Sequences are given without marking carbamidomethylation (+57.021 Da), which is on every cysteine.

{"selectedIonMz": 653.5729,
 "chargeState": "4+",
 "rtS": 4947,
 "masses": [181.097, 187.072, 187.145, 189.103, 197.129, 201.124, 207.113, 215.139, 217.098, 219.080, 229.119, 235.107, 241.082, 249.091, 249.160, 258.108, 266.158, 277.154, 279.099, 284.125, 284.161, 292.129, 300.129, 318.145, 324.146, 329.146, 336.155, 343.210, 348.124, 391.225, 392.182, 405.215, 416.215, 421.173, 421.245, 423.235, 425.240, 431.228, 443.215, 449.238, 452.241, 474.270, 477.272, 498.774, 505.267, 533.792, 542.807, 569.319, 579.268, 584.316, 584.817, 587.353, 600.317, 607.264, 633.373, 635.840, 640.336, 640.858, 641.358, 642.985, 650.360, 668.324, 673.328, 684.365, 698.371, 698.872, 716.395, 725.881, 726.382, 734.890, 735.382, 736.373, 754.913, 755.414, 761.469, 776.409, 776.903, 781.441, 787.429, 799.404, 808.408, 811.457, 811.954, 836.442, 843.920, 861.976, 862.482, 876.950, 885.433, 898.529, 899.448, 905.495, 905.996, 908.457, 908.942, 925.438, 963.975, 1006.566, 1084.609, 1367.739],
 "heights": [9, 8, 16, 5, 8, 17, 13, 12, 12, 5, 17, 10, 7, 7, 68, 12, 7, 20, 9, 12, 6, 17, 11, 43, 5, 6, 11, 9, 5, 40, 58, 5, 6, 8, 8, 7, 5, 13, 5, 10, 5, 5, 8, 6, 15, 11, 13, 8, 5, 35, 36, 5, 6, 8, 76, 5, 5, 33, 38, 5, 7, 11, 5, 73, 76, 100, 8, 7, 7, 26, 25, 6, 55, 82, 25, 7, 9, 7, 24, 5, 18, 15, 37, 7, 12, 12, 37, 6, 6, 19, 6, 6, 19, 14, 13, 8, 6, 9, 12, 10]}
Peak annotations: 423.235 is y3 | 633.373 is y5 | 761.469 is y6 | 898.529 is y7 | 1084.609 is y8 | 542.807 is y8 2+ | 600.317 is y9 2+ | 635.840 is y10 2+ | 684.365 is y11 2+ | 734.890 is y12 2+ | 808.408 is y13 2+ | 843.920 is y14 2+ | 908.457 is y15 2+ | 277.154 is b2 | 392.182 is b3 | 505.267 is b4 | 668.324 is b5 | 925.438 is b7 | 725.881 is y12-H2O 2+ | 726.382 is y12-NH3 2+ | 776.409 is y13-CH4SO 2+ | 799.404 is y13-H2O 2+ | 899.448 is y15-H2O 2+ | 249.160 is a2 | 477.272 is a4 | 640.336 is a5 | 284.125 is PAD internal | 329.146 is QEA internal | 348.124 is EAM(+15.99) internal | 405.215 is LYQ internal | 421.173 is YQE internal | 452.241 is WHK internal | 607.264 is PADWH internal
Matches:
  LYDLYQEAM(+15.99)TPADWHKPIFTR | 99%
Elemental formula: C121H175N29O34S
Share of listed intensity explained: 34%
Cleavages seen: 16 of 20
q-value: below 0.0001
Protein: N-acetylneuraminate synthase (Pden_3556, A1B7Y2)
Neutral mass: 2610.262 Da
Residues the ladder does not order: L1-Y2, P17-I18, F19-R21

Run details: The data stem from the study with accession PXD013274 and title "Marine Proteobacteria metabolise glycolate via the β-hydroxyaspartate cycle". Sample origin: Paracoccus denitrificans PD1222. Sample details: strain: PD1222; material: cells; time: mid-exponential phase; extract: SDS lysate, tryptic peptides (SP3). The proteins were cleaved with trypsin. Acquisition instrument: Q Exactive.